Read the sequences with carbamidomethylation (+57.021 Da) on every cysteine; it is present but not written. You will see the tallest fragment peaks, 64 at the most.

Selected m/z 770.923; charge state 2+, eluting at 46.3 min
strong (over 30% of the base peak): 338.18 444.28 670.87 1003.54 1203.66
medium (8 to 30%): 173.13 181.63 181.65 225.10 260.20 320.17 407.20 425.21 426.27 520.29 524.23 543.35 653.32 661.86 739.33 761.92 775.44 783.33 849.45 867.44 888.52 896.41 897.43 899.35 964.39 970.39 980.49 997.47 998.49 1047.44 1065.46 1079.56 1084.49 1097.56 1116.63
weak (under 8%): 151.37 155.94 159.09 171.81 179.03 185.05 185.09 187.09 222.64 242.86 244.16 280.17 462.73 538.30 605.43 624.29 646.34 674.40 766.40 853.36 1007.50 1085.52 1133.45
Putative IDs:
#1 SLHSIDLTMVPSIK 99%
Chemical formula: C68H117N17O21S
From protein: MAP-homologous protein 1 (MHP1, P43638)
Protein positions: 751-764
Organism: Saccharomyces cerevisiae
Stretches of unproven order: S1-L2, P11-S12, I13-K14
Ions assigned:
173.13: a2
185.09: internal PS
225.10: internal HS
260.20: y2
320.17: b3-H2O
338.18: b3
407.20: b4-H2O
425.21: b4
426.27: y4-H2O
444.28: y4
520.29: b5-H2O
538.30: b5
543.35: y5
653.32: b6
661.86: y12-H2O++
670.87: y12++
674.40: y6
761.92: prec-H2O++
766.40: b7
775.44: y7
849.45: b8-H2O
867.44: b8
888.52: y8
980.49: b9-H2O
998.49: b9
1003.54: y9
1079.56: b10-H2O
1097.56: b10
1116.63: y10
1203.66: y11

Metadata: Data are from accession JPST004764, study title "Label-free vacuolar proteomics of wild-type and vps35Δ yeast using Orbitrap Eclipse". Sample: Saccharomyces cerevisiae. Recorded for this sample: strain: BY4741; material: isolated vacuoles; genotype: vps35 deletion; time: stationary phase. The digesting enzyme was trypsin. These are HCD spectra acquired on Orbitrap Eclipse.